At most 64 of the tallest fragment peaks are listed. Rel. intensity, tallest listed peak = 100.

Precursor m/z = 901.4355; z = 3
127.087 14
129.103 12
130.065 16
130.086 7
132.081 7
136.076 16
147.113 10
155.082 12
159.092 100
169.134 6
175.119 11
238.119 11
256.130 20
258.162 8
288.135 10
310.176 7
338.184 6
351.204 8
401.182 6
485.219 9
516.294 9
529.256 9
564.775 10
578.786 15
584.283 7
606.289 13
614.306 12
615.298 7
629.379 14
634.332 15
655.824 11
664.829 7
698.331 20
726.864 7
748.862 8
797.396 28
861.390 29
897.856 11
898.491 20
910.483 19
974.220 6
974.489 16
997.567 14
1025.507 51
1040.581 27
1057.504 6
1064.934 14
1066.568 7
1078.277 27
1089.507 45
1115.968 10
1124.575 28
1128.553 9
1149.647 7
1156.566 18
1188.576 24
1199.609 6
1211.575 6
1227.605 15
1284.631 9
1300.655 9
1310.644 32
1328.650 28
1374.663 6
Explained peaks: y1 +R = 175.119, y2 +Y = 338.184, y3 +M[Oxidation] = 485.219, y4 +V = 584.283, y5 +N = 698.331, y6 +Y = 861.390, y7 +L = 974.489, y8 +D = 1089.507, y9 +V = 1188.576, y10 +W = 1374.663, b4 = 516.294, b5 +I = 629.379, b10 = 1156.566, b10++ = 578.786, b11 +A = 1227.605, b11++ = 614.306, b12 +T = 1328.650, b12++ = 664.829, y5-CH4SO = 634.332, y6-CH4SO = 797.396, y7-CH4SO = 910.483, y8-CH4SO = 1025.507, y9-CH4SO = 1124.575, b12-H2O = 1310.644, b12-H2O++ = 655.824, b13-H2O++ = 748.862, a2 = 169.134, a11 = 1199.609, a12 = 1300.655, internal-PG-CO = 127.087, internal-PG = 155.082, internal-TW = 288.135, internal-WVD = 401.182, imm Y = 136.076, imm W = 159.092
Peptide: VPYRIPGDEEATWVDLYNVM[Oxidation]YR (0.99)
PTMs: oxidation on M20 | Chemical formula: C123H180N30O37S | Matched intensity: 67% | Cleavages seen: 14 of 21 | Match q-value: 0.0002

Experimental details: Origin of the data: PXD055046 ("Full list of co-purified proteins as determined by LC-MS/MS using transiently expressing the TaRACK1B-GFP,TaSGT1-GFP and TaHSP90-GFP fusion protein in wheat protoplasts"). The sample was taken from Triticum aestivum. Conditions of this sample: material: protoplasts; genotype: transient expression of TaSGT1-GFP; treatment: bait TaSGT1-GFP; time: 16 h after transfection; extract: immunoprecipitation eluate. Peptides were generated by digestion with trypsin. The data were collected using HCD fragmentation.